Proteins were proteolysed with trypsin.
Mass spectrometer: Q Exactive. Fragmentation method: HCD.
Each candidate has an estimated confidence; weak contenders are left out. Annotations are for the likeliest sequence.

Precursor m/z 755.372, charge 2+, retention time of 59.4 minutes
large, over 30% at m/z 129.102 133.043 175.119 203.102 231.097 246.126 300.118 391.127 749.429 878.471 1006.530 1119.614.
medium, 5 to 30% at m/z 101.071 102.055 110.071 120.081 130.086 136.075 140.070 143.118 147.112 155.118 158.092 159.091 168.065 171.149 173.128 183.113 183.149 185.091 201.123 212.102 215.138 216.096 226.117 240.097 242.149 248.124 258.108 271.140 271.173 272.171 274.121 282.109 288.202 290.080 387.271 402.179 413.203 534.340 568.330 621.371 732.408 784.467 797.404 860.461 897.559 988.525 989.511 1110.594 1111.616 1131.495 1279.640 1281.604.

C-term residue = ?
Residue: arginine (R).

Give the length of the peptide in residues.
A total of 12 residues.

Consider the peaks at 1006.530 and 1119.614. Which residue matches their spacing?
With a residue mass of 113.084, leucine or isoleucine (L/I) matches the gap of 113.084.

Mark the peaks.
175.119 is y1 | 288.202 is y2 | 387.271 is y3 | 534.340 is y4 | 621.371 is y5 | 749.429 is y6 | 878.471 is y7 | 1006.530 is y8 | 1119.614 is y9 | 1279.640 is y10 | 231.097 is b2 | 391.127 is b3 | 158.092 is y1-NH3 | 271.173 is y2-NH3 | 732.408 is y6-NH3 | 860.461 is y7-H2O | 988.525 is y8-H2O | 989.511 is y8-NH3 | 203.102 is a2 | 216.096 is int QS | 240.097 is int QE-H2O | 242.149 is int IQ | 246.126 is int C(cam)I-CO | 258.108 is int QE | 274.121 is int C(cam)I | 290.080 is int EC(cam) | 402.179 is int C(cam)IQ | 101.071 is Q immonium | 102.055 is E immonium | 120.081 is F immonium | 133.043 is C(cam) immonium

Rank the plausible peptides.
TEC(cam)IQEQSFVIR
Confidence: very high

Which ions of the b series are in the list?
b2 and b3.

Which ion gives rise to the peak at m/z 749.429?
m/z 749.429 is labelled y6, which refers to the last 6 residues (QSFVIR), charge 1+.